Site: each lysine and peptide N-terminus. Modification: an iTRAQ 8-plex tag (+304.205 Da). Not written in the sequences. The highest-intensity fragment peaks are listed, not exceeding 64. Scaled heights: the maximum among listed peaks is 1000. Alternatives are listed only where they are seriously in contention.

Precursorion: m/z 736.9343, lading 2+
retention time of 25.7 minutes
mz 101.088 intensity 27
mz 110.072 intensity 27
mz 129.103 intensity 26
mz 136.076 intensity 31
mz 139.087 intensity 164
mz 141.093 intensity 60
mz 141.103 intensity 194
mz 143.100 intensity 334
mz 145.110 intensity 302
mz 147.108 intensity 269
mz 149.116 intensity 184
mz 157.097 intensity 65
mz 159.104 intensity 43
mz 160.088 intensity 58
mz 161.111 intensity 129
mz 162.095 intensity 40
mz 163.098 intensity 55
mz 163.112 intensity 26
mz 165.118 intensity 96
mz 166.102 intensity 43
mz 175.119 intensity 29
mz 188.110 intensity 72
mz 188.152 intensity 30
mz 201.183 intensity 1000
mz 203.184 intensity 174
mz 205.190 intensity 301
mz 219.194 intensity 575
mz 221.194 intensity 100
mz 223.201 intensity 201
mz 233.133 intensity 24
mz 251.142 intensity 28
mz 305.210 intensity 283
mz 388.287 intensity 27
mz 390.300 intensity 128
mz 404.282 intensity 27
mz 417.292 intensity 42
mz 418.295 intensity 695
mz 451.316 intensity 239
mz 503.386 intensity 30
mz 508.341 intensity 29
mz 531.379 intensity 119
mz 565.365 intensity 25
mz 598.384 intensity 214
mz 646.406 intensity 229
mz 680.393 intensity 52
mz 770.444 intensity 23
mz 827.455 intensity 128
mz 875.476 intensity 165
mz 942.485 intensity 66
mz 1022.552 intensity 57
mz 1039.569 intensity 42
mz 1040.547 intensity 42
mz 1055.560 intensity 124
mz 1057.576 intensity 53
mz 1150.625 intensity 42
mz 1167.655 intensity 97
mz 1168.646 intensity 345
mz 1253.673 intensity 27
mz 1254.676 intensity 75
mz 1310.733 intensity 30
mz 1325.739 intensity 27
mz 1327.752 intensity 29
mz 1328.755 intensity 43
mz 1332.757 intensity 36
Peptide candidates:
- LLDGGDFK | firm
Formula: C53[13C]14H109N15[15N]2O19; Error: +3.0 ppm; Backbone bonds with an ion: 5 of 7; Order not fixed by the main ion series: G4-D6
Peak assignments:
305.210 intact tag
390.300 a1
418.295 b1
451.316 y1
503.386 a2
531.379 b2
598.384 y2
646.406 b3
827.455 y5
875.476 b6
942.485 y6
1022.552 b7
1055.560 y7

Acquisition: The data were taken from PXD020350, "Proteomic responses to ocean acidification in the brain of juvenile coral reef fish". The biological material was derived from Acanthochromis polyacanthus. Experimental condition: material: whole brain; time: juvenile, 5 weeks old; extract: protein, tryptic peptides, SCX fractionated; mixed channels: control and elevated CO2 (short-term, long-term, inter-generational) for sensitive and tolerant parental phenotypes. Protein cleavage by trypsin. Instrument for these spectra: Q Exactive HF.